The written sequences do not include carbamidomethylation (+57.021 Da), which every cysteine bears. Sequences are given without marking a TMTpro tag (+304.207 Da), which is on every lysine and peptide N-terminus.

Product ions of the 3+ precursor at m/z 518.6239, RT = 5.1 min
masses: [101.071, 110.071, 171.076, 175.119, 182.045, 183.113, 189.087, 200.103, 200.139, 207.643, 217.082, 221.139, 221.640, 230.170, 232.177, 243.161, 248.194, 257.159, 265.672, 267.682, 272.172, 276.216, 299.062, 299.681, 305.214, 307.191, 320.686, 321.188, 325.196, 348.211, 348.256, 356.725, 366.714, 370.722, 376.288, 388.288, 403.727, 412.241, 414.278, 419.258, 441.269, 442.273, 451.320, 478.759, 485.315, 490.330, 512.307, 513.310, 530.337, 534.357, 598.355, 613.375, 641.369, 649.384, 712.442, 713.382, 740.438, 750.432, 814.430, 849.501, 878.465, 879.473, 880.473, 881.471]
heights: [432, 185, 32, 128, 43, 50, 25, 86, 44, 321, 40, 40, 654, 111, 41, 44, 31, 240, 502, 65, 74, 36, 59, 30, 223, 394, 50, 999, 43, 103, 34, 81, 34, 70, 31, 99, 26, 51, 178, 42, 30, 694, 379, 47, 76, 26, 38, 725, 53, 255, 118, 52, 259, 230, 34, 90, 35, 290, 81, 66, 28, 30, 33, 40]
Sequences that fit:
1. HAQVTDM[+15.9949]K	high, 99%
Monoisotopic mass: 1552.8529 Da
Error: -1.9 ppm
Intensity explained: 71%
Backbone bonds with an ion: 7 of 7
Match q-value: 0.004
Measured neutral mass: 1552.850 Da
Order taken from the database: none
Assignments: b(3)^2+ at 321.188; b(2) at 513.310; b(1) at 442.273; b(1)^2+ at 221.640; imm. Q at 101.071; y(1) at 451.320; y(4)-64 at 750.432; b(3) at 641.369; y(2)-64 at 534.357; b(2)^2+ at 257.159; y(3)-64 at 649.384; intact tag at 305.214; imm. H at 110.071; a(1) at 414.278; y(2) at 598.355; y(3) at 713.382; internal AQ at 200.103; y(4) at 814.430; a(2) at 485.315; b(4)^2+ at 370.722; y(5)-64 at 849.501; y(2)-64^2+ at 267.682; a(3) at 613.375; b(5)-18^2+ at 412.241; b(6)^2+ at 478.759; internal TD at 217.082; b(4) at 740.438; a(4) at 712.442; y(2)^2+ at 299.681; internal TD-28 at 189.087

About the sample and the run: The biological material was derived from Mus musculus. The study profiles the proteome and phosphoproteome of murine hematopoietic progenitor cells carrying different Csnk1a1 genotypes: wild type, heterozygous floxed, Cre-excised haploinsufficient (modelling del(5q) MDS) and the E98V point mutant. All genotypes were multiplexed with TMTpro 16-plex labelling, and the pooled peptides were high-pH fractionated, with phosphopeptides enriched for the phosphoproteome. The sample: material: hematopoietic progenitor cells; extract: total proteome; mixed genotypes: Csnk1a1 wild type, heterozygous floxed, haploinsufficient, E98V mutant; fraction: 28. Enzyme: trypsin. Instrument: Orbitrap Exploris 480; fragmentation: HCD.